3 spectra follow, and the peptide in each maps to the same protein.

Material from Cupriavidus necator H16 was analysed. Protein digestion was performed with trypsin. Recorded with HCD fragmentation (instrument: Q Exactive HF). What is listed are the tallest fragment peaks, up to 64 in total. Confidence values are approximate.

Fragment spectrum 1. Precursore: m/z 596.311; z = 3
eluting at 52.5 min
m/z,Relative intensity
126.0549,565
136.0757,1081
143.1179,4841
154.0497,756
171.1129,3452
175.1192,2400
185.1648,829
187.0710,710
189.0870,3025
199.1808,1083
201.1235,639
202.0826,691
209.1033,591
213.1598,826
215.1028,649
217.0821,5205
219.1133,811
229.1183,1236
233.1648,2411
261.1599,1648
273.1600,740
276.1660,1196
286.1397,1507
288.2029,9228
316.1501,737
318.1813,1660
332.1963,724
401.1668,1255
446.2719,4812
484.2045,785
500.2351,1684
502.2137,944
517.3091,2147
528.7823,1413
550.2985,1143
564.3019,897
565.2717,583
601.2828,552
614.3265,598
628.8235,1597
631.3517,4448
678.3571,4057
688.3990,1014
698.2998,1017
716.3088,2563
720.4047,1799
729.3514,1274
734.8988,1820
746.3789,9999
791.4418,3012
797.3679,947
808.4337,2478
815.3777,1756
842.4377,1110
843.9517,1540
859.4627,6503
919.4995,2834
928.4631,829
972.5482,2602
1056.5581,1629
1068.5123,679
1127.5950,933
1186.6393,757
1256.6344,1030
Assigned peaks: 175.1192 y1+ +R | 276.1660 y2+ +T | 446.2719 y4+ +GI | 517.3091 y5+ +A | 631.3517 y6+ +N | 746.3789 y7+ +N(+0.98) | 859.4627 y8+ +I | 972.5482 y9+ +L | 1186.6393 y11+ +DV | 217.0821 b2+ +SE | 316.1501 b3+ +V | 502.2137 b5+ +GE | 601.2828 b6+ +V | 716.3088 b7+ +D | 815.3777 b8+ +V | 928.4631 b9+ +L | 614.3265 y6-NH3+ | 729.3514 y7-NH3+ | 842.4377 y8-NH3+ | 484.2045 b5-H2O+ | 698.2998 b7-H2O+ | 797.3679 b8-H2O+ | 189.0870 a2+ | 143.1179 internal GI-CO | 171.1129 internal GI | 185.1648 internal VL-CO | 187.0710 internal GE | 201.1235 internal EV-CO | 213.1598 internal VL | 215.1028 internal VD | 229.1183 internal EV | 286.1397 internal EVG | 401.1668 internal GEVD
Possible identities:
1) SEVGEVDVLIN(+0.98)NAGITR, high

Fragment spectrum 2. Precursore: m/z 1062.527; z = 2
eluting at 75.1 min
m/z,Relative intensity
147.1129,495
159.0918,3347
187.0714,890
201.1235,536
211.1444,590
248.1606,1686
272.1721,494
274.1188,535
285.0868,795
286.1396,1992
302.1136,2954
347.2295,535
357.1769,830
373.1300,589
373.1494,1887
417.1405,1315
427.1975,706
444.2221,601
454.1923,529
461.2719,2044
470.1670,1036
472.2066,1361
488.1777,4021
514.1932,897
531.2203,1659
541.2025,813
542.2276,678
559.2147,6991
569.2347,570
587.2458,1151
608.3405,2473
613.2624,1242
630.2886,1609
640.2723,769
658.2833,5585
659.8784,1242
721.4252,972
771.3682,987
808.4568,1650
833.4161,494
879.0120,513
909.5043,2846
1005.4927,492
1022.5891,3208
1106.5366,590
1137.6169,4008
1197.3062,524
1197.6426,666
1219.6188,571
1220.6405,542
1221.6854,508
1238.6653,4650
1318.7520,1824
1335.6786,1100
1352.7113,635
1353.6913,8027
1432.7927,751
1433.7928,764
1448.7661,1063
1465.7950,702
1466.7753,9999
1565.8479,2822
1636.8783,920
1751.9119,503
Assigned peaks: 147.1129 y1+ +K | 248.1606 y2+ +T | 347.2295 y3+ +V | 461.2719 y4+ +N | 608.3405 y5+ +F | 721.4252 y6+ +L | 808.4568 y7+ +S | 909.5043 y8+ +T | 1022.5891 y9+ +L | 1137.6169 y10+ +N(+0.98) | 1238.6653 y11+ +T | 1353.6913 y12+ +D | 1466.7753 y13+ +I | 1565.8479 y14+ +V | 1636.8783 y15+ +A | 1751.9119 y16+ +D | 187.0714 b2+ +AD | 373.1494 b3+ +W | 488.1777 b4+ +D | 559.2147 b5+ +A | 658.2833 b6+ +V | 771.3682 b7+ +I | 1335.6786 y12-H2O+ | 1448.7661 y13-H2O+ | 470.1670 b4-H2O+ | 541.2025 b5-H2O+ | 640.2723 b6-H2O+ | 531.2203 a5+ | 630.2886 a6+ | 201.1235 internal SL | 274.1188 internal DW-CO | 286.1396 internal DAV | 302.1136 internal DW | 417.1405 internal DWD | 159.0918 Imm-W
Possible identities:
1) ADWDAVIDTN(+0.98)LTSLFNVTK, high

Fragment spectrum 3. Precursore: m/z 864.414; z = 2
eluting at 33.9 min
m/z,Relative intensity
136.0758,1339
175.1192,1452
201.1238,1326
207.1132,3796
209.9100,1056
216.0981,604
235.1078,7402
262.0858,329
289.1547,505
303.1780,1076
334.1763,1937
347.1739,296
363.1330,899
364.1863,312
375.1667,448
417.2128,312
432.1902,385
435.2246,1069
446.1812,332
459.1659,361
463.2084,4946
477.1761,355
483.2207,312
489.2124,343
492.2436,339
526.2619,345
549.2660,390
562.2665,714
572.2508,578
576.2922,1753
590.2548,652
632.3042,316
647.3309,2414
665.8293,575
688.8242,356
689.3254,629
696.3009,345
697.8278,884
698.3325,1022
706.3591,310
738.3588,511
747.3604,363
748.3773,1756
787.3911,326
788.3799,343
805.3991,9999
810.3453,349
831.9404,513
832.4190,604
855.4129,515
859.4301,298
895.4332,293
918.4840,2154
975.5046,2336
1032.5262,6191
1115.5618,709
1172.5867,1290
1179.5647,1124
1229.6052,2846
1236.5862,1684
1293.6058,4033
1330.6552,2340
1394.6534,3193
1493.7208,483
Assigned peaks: 175.1192 y1+ +R | 303.1780 y2+ +Q | 463.2084 y3+ +C(+57.02) | 576.2922 y4+ +I | 647.3309 y5+ +A | 748.3773 y6+ +T | 805.3991 y7+ +G | 918.4840 y8+ +I | 975.5046 y9+ +G | 1032.5262 y10+ +G | 1179.5647 y11+ +M(+15.99) | 1236.5862 y12+ +G | 1293.6058 y13+ +G | 1394.6534 y14+ +T | 697.8278 y14++ | 1493.7208 y15+ +V | 747.3604 y15++ | 235.1078 b2+ +AY | 334.1763 b3+ +V | 435.2246 b4+ +T | 492.2436 b5+ +G | 549.2660 b6+ +G | 696.3009 b7+ +M(+15.99) | 810.3453 b9+ +GG | 446.1812 y3-NH3+ | 787.3911 y7-H2O+ | 788.3799 y7-NH3+ | 1115.5618 y11-CH4SO+ | 1172.5867 y12-CH4SO+ | 1229.6052 y13-CH4SO+ | 1330.6552 y14-CH4SO+ | 665.8293 y14-CH4SO++ | 688.8242 y14-H2O++ | 738.3588 y15-H2O++ | 417.2128 b4-H2O+ | 632.3042 b7-CH4SO+ | 689.3254 b8-CH4SO+ | 859.4301 b10-CH4SO+ | 207.1132 a2+ | 832.4190 parent-CH4SO++ | 855.4129 parent-H2O++ | 201.1238 internal VT | 216.0981 internal TGG | 262.0858 internal GGM(+15.99) | 363.1330 internal TGGM(+15.99) | 364.1863 internal YVT | 375.1667 internal M(+15.99)GGI | 136.0758 Imm-Y | 698.3325 y14++ M+1
Possible identities:
1) AYVTGGM(+15.99)GGIGTAIC(+57.02)QR, high

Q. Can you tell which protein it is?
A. Acetoacetyl-CoA reductase (phaB, P14697).

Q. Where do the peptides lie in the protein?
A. AYVTGGMGGIGTAICQR (6-22), SEVGEVDVLINNAGITR (77-93), ADWDAVIDTNLTSLFNVTK (103-121).

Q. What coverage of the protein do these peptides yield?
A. Covered: 53 of 246 residues = 22%.